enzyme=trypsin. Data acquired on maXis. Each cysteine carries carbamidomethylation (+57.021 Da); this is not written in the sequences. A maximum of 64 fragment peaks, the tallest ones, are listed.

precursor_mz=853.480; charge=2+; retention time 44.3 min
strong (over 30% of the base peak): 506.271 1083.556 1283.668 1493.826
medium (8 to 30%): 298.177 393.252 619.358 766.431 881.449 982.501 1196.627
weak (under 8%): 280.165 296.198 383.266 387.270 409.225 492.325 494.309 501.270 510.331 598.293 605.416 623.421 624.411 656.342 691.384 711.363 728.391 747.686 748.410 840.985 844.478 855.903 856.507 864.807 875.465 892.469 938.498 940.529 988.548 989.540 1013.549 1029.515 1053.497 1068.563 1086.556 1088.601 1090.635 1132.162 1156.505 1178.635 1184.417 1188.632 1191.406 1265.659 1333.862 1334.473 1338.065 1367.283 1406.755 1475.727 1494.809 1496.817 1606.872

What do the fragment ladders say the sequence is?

Precursor at m/z 853.480 and 2+, hence neutral mass 1704.945 Da.

The y-ion series, read from the C-terminus, with a start of 19.018 (water plus a proton):
y(n) 409.225: +390.207 = a gap, left open
y(n) 506.271: +97.046 = P
y(n) 619.358: +113.087 = L/I
y(n) 766.431: +147.073 = F
y(n) 881.449: +115.018 = D
y(n) 982.501: +101.052 = T
y(n) 1083.556: +101.055 = T
y(n) 1196.627: +113.071 = L/I
y(n) 1283.668: +87.041 = S
y(n) 1606.872: +323.204 = a gap, left open
Last y -> MH+ (whole peptide): 99.08 = V

Here is the b series, read from the N-terminus and starting from a proton (1.007):
b(n) 510.331: +509.324 = a gap, left open
b(n) 623.421: +113.090 = L/I
b(n) 940.529: +317.108 = possibly M + W

From these steps alone: V(323.204 Da)SLTTDFLP(390.207 Da). Leu and Ile weigh the same, so both are written L.

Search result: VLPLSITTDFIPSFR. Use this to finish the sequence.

323.204 = LPL (calculated 323.221)
390.207 = SFR (calculated 390.202)
Peptide mass: 1704.945 Da (calculated).

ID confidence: 99%
Annotated peaks:
int PLS-H2O 280.17
int PLS 298.18
y3 409.23
b5-H2O 492.33
y4 506.27
b5 510.33
y5 619.36
b6 623.42
y6-H2O 748.41
y6 766.43
prec-H2O²⁺ 844.48
y7 881.45
b9 940.53
y8 982.50
y9 1083.56
y10-H2O 1178.64
y10 1196.63
y11-H2O 1265.66
y11 1283.67
y13 1493.83
y14 1606.87